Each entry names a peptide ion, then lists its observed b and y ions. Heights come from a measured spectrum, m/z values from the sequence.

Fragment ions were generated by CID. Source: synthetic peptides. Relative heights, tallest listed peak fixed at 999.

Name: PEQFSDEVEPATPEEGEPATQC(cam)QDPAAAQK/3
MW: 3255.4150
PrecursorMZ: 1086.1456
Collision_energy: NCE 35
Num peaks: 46
346.21 10 y3
355.16 3 b3
414.71 1 y8++
417.25 9 y4
488.28 2 y5
494.73 4 y9++
502.23 5 b4
558.76 8 y10++
585.34 104 y6
589.26 4 b5
609.28 20 y11++
693.33 151 y13++
700.36 25 y7
704.29 14 b6
757.85 4 y14++
786.36 24 y15++
828.42 9 y8
833.33 16 b7
850.88 29 y16++
915.40 15 y17++
932.40 117 b8
963.93 999 y18++
988.45 53 y9
1049.97 13 y20++
1061.44 625 b9
1116.51 24 y10
1158.49 6 b10
1217.56 30 y11
1229.53 97 b11
1277.07 1 y24++
1288.59 6 y12
1330.58 350 b12
1385.65 150 y13
1427.63 1 b13
1451.64 2 y27++
1514.69 10 y14
1515.67 3 y28++
1556.68 13 b14
1571.71 18 y15
1580.19 1 y29++
1685.72 12 b15
1700.75 5 y16
1742.74 4 b16
1829.80 2 y17
1871.78 42 b17
1926.85 4 y18

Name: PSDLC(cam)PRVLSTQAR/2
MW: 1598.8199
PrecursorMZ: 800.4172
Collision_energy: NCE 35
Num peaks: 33
246.16 3 y2
300.12 32 b3
374.21 5 y3
413.20 18 b4
413.70 18 b7++
475.26 13 y4
514.30 57 y9++
519.77 2 b9++
562.29 27 y5
563.29 9 b10++
573.23 22 b5
594.32 34 y10++
613.81 2 b11++
650.86 999 y11++
670.29 6 b6
675.38 36 y6
677.84 10 b12++
708.37 62 y12++
713.36 11 b13++
751.89 18 y13++
774.45 48 y7
826.39 17 b7
925.46 10 b8
930.55 3 y8
1027.60 11 y9
1038.54 23 b9
1125.57 12 b10
1187.63 3 y10
1226.62 11 b11
1300.72 2 y11
1354.68 13 b12
1425.72 43 b13
1502.77 1 y13

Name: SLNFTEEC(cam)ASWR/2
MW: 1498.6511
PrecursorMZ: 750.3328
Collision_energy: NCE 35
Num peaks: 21
315.17 90 b3
361.20 224 y2
448.23 446 y3
462.23 172 b4
469.20 18 y7++
519.27 197 y4
563.28 103 b5
593.25 70 y9++
650.27 828 y10++
679.30 374 y5
692.33 288 b6
808.34 507 y6
821.37 89 b7
937.38 557 y7
981.40 216 b8
1038.43 999 y8
1052.44 207 b9
1139.47 161 b10
1185.50 293 y9
1299.54 113 y10
1325.55 74 b11

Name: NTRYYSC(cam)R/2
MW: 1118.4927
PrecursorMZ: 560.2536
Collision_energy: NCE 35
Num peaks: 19
175.12 159 y1
216.10 103 b2
268.13 22 b4++
293.13 31 y4++
335.15 99 y2
372.20 270 b3
393.18 32 b6++
422.18 321 y3
452.71 191 y6++
473.20 82 b7++
503.23 253 y7++
535.26 115 b4
585.24 492 y4
698.33 327 b5
748.31 999 y5
785.36 257 b6
904.41 50 y6
945.39 349 b7
1005.46 9 y7

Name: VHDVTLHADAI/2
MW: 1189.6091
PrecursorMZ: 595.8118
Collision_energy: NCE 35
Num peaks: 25
203.14 17 y2
237.13 266 b2
318.17 8 y3
320.18 2 y6++
352.16 108 b3
389.20 16 y4
401.71 84 b7++
420.23 3 y8++
437.23 73 b8++
451.23 49 b4
494.75 565 b9++
526.26 99 y5
530.26 999 b10++
546.28 316 y10++
552.28 32 b5
639.35 37 y6
665.36 69 b6
740.39 81 y7
802.42 88 b7
839.46 87 y8
873.46 39 b8
954.49 427 y9
988.48 35 b9
1059.52 37 b10
1091.55 3 y10

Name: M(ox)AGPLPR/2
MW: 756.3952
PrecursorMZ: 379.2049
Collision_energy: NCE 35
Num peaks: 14
175.12 66 y1
219.08 725 b2
241.66 21 y4++
270.17 71 y5++
272.17 320 y2
276.10 266 b3
305.69 3 y6++
373.15 152 b4
385.26 13 y3
482.31 717 y4
486.24 164 b5
539.33 999 y5
583.29 51 b6
610.37 96 y6

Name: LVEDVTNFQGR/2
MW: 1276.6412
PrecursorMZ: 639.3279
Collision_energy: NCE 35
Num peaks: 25
175.12 1 y1
213.16 122 b2
232.14 158 y2
311.16 2 y5++
342.20 67 b3
360.20 199 y3
361.68 34 y6++
411.22 27 y7++
457.23 180 b4
468.73 2 y8++
507.27 340 y4
533.25 275 y9++
556.30 364 b5
582.79 52 y10++
621.31 444 y5
657.35 86 b6
722.36 999 y6
771.39 87 b7
821.43 168 y7
918.46 83 b8
936.45 297 y8
1046.52 137 b9
1065.50 590 y9
1103.54 26 b10
1164.56 10 y10

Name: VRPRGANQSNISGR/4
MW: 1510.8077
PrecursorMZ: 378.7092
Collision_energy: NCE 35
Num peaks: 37
128.59 4 b2++
160.09 27 y3++
170.45 1 b4+++
175.12 19 y1
189.46 6 b5+++
213.13 7 b6+++
216.63 77 y4++
232.14 240 y2
251.15 4 b7+++
255.17 9 b4++
256.18 5 b2
273.65 42 y5++
293.84 26 b8+++
317.17 163 y6++
319.17 999 y3
319.20 999 b6++
353.23 19 b3
360.86 442 b10+++
376.22 2 b7++
387.20 20 y11+++
398.55 370 b11+++
419.55 21 y12+++
427.57 107 b12+++
432.26 467 y4
438.22 7 y8++
440.25 199 b8++
471.59 8 y13+++
483.77 116 b9++
502.25 5 y10++
540.79 904 b10++
546.30 151 y5
597.33 32 b11++
628.83 1 y12++
633.33 8 y6
637.39 2 b6
640.84 6 b12++
751.43 1 b7

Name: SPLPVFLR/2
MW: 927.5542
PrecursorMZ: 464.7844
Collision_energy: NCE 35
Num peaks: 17
175.12 7 y1
185.09 65 b2
267.67 4 y4++
288.20 8 y2
298.18 305 b3
316.20 93 y5++
372.74 454 y6++
395.23 11 b4
421.27 63 y7++
435.27 28 y3
494.30 11 b5
534.34 44 y4
631.39 999 y5
641.37 6 b6
744.48 121 y6
754.45 8 b7
841.53 2 y7

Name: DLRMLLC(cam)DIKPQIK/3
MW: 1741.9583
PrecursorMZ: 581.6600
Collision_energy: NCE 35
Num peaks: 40
193.11 1 b3++
194.63 1 y3++
229.12 10 b2
243.16 26 y4++
260.20 60 y2
307.21 36 y5++
315.18 17 b5++
363.75 448 y6++
371.72 46 b6++
385.22 55 b3
388.26 14 y3
421.26 57 y7++
451.73 42 b7++
485.31 999 y4
501.28 121 y8++
509.25 36 b8++
516.26 61 b4
557.82 62 y9++
565.79 18 b9++
613.40 335 y5
614.36 124 y10++
629.34 327 b5
678.36 17 b11++
679.88 85 y11++
726.49 145 y6
742.39 603 b12++
742.43 603 b6
757.93 33 y12++
798.93 143 b13++
814.47 4 y13++
841.51 205 y7
902.46 235 b7
1001.54 90 y8
1017.49 632 b8
1114.63 15 y9
1130.57 275 b9
1227.71 2 y10
1258.66 32 b10
1355.72 1 b11
1358.75 1 y11

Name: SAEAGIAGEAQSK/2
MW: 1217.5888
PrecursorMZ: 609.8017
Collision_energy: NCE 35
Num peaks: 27
234.14 77 y2
288.12 61 b3
310.16 1 y6++
345.67 33 y7++
359.16 91 b4
362.20 82 y3
402.22 1 y8++
416.18 93 b5
430.73 4 y9++
433.24 174 y4
466.25 17 y10++
529.26 406 b6
530.77 205 y11++
562.28 115 y5
566.29 9 y12++
600.30 396 b7
619.30 907 y6
657.32 67 b8
690.34 999 y7
786.36 121 b9
803.43 148 y8
857.40 103 b10
860.45 334 y9
931.48 186 y10
985.46 148 b11
1060.53 28 y11
1072.49 50 b12